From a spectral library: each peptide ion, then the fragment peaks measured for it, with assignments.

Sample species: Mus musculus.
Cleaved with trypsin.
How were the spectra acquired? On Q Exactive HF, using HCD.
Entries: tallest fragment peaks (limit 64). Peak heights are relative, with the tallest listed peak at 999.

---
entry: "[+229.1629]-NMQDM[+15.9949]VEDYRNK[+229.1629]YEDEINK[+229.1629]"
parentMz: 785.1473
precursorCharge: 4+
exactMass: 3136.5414
mz: [136.076, 155.118, 157.061, 158.136, 159.133, 173.150, 175.157, 176.160, 186.153, 188.160, 229.167, 230.171, 230.177, 245.077, 247.197, 248.181, 301.421, 301.432, 303.146, 313.244, 316.218, 344.213, 359.673, 376.276, 447.259, 469.298, 472.308, 473.293, 475.254, 490.319, 492.281, 575.319, 599.807, 603.313, 603.403, 644.020, 646.355, 664.327, 672.334, 690.345, 700.440, 701.312, 714.436, 718.340, 732.446, 769.393, 778.886, 781.711, 801.376, 805.946, 846.435, 847.476, 865.374, 886.465, 886.963, 888.469, 900.445, 973.147, 976.517, 1029.488, 1127.492, 1139.575, 1144.515, 1198.602]
y: [153, 38, 35, 26, 32, 78, 40, 71, 49, 94, 27, 999, 51, 33, 40, 78, 61, 60, 46, 35, 96, 297, 30, 229, 93, 31, 28, 59, 198, 311, 48, 56, 145, 161, 148, 123, 40, 29, 32, 101, 37, 35, 68, 511, 305, 31, 27, 45, 129, 48, 67, 90, 35, 40, 90, 112, 62, 35, 43, 66, 30, 35, 265, 34]
label: ["imm Y", null, null, null, null, null, null, null, null, null, null, "intact tag", null, "ED internal", null, null, null, null, null, null, "a(1)", "b(1)", null, "y(1)", "a(2)", null, "y(2)-H2O", "y(2)-NH3", "b(2)", "y(2)", null, "a(3)", null, "b(3)", "y(3)", "y(11)+++", null, null, null, "a(4)", null, "b(4)-NH3", "y(4)-H2O", "b(4)", "y(4)", null, null, null, "b(5)-CH4SO", "y(9)++", null, "y(5)", "b(5)", null, null, null, "b(6)-CH4SO", null, "y(6)", "b(7)-CH4SO", null, "y(7)", "b(8)-CH4SO", null]
Assignment confidence: confident, 99%